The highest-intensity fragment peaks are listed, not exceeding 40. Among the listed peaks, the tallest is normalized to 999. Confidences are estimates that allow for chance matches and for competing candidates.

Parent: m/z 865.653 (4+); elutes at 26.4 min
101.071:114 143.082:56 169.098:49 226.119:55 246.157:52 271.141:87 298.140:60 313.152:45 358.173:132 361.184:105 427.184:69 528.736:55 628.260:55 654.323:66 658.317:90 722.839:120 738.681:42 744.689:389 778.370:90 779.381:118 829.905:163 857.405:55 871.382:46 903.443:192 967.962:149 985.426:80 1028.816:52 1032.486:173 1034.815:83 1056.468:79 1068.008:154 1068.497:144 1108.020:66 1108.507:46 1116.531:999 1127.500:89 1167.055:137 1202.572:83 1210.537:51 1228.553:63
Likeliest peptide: AAQSPQASEDAATPAEEFTLEAEEPEKRDDRA - 0.99
Formula: C143H223N41O59
Theoretical neutral mass: 3458.5710 Da
Explained intensity: 91%
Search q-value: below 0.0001
Protein: ATP-dependent zinc metalloprotease FtsH (ftsH, Q72CK5)
Location: 625-656
Species: Nitratidesulfovibrio vulgaris
Order taken from the database: P5-A7, S8-D10, A22-D29, R31-A32
Fragment annotation:
101.071 114 imm. Q
143.082 56 b(2)
169.098 49 int PA
226.119 55 int PQ
246.157 52 y(2)
271.141 87 b(3)
298.140 60 int PAE
313.152 45 int QSP
358.173 132 b(4)
361.184 105 y(3)
427.184 69 int PAEE
528.736 55 none
628.260 55 int PQASED
654.323 66 b(7)
658.317 90 y(11)²⁺
722.839 120 y(12)²⁺
738.681 42 none
744.689 389 y(19)³⁺
778.370 90 y(20)³⁺
779.381 118 y(13)²⁺
829.905 163 y(14)²⁺
857.405 55 none
871.382 46 none
903.443 192 y(15)²⁺
967.962 149 y(16)²⁺
985.426 80 b(10)
1028.816 52 none
1032.486 173 y(17)²⁺
1034.815 83 y(28)³⁺
1056.468 79 b(11)
1068.008 154 y(18)²⁺
1068.497 144 none
1108.020 66 y(19)-NH3²⁺
1108.507 46 none
1116.531 999 y(19)²⁺
1127.500 89 b(12)
1167.055 137 y(20)²⁺
1202.572 83 y(21)²⁺
1210.537 51 b(13)-H2O
1228.553 63 b(13)

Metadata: The study's record names Nitratidesulfovibrio vulgaris str. Hildenborough and Methanococcus maripaludis S2. The sample: material: whole cells; medium: CCMA medium, anaerobic, 37 °C; time: stationary phase. The proteins underwent trypsin digestion. Note that the data were acquired on Orbitrap Exploris 480 with HCD fragmentation.